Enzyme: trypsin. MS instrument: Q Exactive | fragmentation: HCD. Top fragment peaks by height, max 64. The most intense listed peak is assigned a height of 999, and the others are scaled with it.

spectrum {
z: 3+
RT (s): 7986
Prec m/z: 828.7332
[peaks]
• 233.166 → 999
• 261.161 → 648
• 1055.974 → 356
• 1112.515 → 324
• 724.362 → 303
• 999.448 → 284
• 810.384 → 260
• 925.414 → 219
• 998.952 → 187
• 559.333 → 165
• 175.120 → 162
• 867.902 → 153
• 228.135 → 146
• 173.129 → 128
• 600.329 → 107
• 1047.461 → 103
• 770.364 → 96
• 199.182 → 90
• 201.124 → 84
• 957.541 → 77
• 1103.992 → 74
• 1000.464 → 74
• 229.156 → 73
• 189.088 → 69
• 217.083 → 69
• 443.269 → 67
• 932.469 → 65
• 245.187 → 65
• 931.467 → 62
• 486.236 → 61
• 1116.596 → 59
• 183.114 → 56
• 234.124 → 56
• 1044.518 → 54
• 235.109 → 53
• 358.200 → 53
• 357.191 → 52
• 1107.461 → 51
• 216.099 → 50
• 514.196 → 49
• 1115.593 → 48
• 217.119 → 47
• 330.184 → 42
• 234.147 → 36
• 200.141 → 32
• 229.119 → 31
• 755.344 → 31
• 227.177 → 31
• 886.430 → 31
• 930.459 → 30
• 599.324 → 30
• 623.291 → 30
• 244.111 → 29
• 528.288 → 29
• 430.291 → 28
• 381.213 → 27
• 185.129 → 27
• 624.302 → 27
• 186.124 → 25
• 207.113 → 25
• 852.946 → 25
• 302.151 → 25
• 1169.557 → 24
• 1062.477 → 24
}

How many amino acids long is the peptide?
The peptide is 20 residues long.

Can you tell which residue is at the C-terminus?
It is arginine (R).

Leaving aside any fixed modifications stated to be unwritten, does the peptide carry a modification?
Modified: yes (carbamidomethylation on C13).

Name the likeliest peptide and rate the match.
FLLNFDDGDSIWC(+57.02)NLDEVRR
Probability: 0.99

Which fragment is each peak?
233.17 a_2
261.16 b_2
1055.97 y_17^2
1112.52 y_18^2
724.36 y_11^2
999.45 y_16^2 iso1
810.38 y_13^2
925.41 y_15^2
998.95 y_16^2
559.33 y_4
175.12 y_1
867.90 y_14^2
228.14 LN internal
173.13 SI-CO internal
1047.46 y_17-NH3^2
199.18 LL-CO internal
201.12 SI internal
1103.99 y_18-NH3^2
183.11 SI-H2O internal
1107.46 b_10-NH3
200.14 LN-CO internal
229.12 LD internal
227.18 LL internal
430.29 y_3
624.30 y_9^2

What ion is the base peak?
m/z: 233.166 | Ion: a_2 | Description: the first 2 residues (FL), charge 1+, minus CO

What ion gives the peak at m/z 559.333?
m/z 559.333 is labelled y_4, which refers to the last 4 residues (EVRR), charge 1+.

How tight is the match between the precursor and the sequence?
The calculated m/z equals 828.7253; accordingly, the error equals +9.6 ppm.